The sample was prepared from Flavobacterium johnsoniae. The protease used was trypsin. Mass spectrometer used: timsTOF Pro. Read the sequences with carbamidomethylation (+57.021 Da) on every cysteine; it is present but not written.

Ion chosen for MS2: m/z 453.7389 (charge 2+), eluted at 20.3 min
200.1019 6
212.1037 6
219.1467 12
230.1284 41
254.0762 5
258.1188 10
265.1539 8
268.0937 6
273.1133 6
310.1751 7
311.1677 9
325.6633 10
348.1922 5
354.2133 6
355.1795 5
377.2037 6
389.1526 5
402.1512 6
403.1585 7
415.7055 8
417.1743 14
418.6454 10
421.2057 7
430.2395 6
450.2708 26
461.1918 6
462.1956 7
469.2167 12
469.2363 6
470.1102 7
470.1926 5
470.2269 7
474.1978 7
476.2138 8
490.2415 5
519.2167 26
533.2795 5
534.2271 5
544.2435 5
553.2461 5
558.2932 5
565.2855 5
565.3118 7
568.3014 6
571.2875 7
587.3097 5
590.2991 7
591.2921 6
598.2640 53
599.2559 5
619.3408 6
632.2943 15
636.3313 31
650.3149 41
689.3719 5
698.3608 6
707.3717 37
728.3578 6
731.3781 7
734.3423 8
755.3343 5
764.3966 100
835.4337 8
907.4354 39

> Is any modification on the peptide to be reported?
Modifications to report: none.

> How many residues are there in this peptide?
A total of 10 residues.

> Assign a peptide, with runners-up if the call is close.
AAGAADGFVK (prob. 0.99)

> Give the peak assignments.
450.2708 y4, 636.3313 y6, 707.3717 y7, 764.3966 y8, 835.4337 y9, 200.1019 b3, 689.3719 y7-H2O